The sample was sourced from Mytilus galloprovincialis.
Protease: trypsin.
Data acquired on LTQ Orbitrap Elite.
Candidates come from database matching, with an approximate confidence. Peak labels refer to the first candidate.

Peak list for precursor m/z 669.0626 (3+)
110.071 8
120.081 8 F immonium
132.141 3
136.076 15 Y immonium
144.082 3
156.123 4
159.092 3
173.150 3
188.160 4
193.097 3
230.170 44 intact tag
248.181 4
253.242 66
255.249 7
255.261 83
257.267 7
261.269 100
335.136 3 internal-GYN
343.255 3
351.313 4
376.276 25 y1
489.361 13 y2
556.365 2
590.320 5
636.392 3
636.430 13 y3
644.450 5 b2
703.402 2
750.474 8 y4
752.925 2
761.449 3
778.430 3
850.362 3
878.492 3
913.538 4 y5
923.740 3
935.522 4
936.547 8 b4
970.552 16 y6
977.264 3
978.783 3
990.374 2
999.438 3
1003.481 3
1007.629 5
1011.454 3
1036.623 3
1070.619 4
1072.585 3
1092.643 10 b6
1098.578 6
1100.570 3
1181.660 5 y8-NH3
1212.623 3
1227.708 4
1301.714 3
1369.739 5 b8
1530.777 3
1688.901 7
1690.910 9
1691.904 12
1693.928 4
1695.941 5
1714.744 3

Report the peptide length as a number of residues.
Residue count: 11.

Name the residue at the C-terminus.
Lysine [K].

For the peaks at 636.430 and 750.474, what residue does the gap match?
The gap comes to 114.044. The residue that fits is asparagine (N), residue mass 114.043.

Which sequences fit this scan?
[+229.1629]-GK[+229.1629]YEVGYNFIK[+229.1629]
Match confidence: 99%

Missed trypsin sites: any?
Missed cleavage count: 1; located after K2.

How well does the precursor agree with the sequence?
The error is +0.3 ppm, given a calculated m/z of 669.0624.

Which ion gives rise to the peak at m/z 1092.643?
m/z 1092.643 represents b6, namely the first 6 residues (GKYEVG), charge 1+.